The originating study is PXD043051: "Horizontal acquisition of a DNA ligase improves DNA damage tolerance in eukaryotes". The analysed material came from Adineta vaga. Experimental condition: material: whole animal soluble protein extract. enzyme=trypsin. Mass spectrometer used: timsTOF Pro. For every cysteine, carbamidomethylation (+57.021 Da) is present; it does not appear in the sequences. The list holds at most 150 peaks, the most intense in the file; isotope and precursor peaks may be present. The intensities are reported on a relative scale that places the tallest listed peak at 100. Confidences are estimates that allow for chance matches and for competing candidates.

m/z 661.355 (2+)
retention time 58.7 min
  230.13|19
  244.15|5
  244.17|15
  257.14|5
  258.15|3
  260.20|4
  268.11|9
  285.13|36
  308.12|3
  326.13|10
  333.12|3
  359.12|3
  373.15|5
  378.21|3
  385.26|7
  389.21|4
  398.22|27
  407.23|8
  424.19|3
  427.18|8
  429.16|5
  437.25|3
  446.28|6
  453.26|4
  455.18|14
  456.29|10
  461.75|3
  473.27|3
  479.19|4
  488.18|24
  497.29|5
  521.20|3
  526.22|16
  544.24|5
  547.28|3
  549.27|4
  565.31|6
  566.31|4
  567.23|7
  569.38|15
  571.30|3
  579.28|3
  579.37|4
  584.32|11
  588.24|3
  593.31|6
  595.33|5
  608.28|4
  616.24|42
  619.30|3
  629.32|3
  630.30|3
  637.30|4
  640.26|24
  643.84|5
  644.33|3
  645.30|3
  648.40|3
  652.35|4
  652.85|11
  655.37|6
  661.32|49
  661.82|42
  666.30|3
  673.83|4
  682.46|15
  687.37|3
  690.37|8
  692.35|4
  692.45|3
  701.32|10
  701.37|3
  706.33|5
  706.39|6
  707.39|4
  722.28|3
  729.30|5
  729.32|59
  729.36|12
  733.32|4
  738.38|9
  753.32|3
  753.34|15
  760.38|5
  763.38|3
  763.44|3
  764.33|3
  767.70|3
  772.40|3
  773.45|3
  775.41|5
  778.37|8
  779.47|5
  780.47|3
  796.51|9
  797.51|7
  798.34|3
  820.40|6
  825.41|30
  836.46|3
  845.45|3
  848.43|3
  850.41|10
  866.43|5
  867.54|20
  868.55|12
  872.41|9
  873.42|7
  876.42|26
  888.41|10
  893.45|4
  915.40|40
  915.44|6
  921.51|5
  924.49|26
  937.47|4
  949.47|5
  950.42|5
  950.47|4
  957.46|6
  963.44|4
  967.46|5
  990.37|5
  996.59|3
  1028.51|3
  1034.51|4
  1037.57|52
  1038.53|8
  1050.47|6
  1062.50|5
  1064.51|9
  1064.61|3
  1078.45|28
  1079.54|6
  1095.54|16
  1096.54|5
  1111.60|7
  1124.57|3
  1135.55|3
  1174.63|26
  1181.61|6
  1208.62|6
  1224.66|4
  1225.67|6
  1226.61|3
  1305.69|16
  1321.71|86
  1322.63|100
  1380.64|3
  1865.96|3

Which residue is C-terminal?
The residue is lysine (K).

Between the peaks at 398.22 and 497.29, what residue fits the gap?
Measured gap 99.07 versus residue mass 99.07: a match to valine (V).

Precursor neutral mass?
The calculation (m/z − 1.00728) × 2 returns 1320.695 Da.

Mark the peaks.
260.20: y2 +IK
446.28: y3 +W
738.38: y5 +YE
825.41: y6 +S
924.49: y7 +V
1037.57: y8 +L
1174.63: y9 +H
285.13: b2 +FH
398.22: b3 +L
497.29: b4 +V
584.32: b5 +S
876.42: b7 +YE
1062.50: b8 +W
729.36: b6-H2O
257.14: a2
848.43: a7
1034.51: a8
652.35: precursor-H2O++
437.25: int(HLVS)

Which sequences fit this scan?
- FHLVSYEWIK: confident

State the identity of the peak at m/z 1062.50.
The peak at m/z 1062.50 is the ion b8, which here means the first 8 residues (FHLVSYEW), charge 1+.

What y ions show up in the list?
y2, y3, y5, y6, y7, y8 and y9.

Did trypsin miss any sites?
None present.